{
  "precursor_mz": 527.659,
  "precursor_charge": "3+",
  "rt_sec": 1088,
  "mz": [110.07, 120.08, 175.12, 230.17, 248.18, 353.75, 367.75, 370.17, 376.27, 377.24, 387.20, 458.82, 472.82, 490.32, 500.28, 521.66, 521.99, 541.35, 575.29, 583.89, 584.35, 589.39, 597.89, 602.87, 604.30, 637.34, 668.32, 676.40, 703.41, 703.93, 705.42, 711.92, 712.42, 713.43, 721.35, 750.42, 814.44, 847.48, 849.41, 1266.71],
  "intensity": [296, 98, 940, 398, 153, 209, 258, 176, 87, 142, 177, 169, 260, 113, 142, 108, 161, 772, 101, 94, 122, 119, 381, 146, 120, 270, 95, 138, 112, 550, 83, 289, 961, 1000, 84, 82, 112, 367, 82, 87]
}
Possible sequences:
- [TMT6plex]-FK[TMT6plex]PIHLPDR (confidence 0.99)
Modified residues: a TMT 6/10/11-plex tag on the N-terminus and a TMT 6/10/11-plex tag on K2; Formula: C69[13C]8H123N17[15N]2O16; Monoisotopic mass: 1579.9604 Da; Intensity explained: 57%; Backbone bonds with an ion: 7 of 8; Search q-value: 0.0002; From protein: 2-isopropylmalate synthase (CTHT_0012270, G0S142); Measured neutral mass: 1579.955 Da
Identified fragments:
ion	m/z
y1+	175.12
b5++	541.35
b8++	703.93
cleaved tag	230.17
b6++	597.89
y7+	847.48
imm H	110.07
y5+	637.34
b4++	472.82
b2++	367.75
y3+	387.20
y3-NH3+	370.17
p-NH3+++	521.99
y8++	602.87
b1+	377.24
y4+	500.28
p-H2O+++	521.66
imm F	120.08
y6+	750.42

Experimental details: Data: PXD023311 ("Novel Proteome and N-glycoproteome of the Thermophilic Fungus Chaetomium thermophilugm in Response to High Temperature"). The sample was obtained from Thermochaetoides thermophila. The sample: strain: CGMCC 3.17990; material: mycelium; medium: CCM medium; time: 3 days growth; temperature: 30, 50 and 55 °C mixed in one TMT set; fraction: 10. Enzymatic digestion was performed using trypsin. The measurements used Q Exactive Plus as the mass spectrometer and HCD for fragmentation.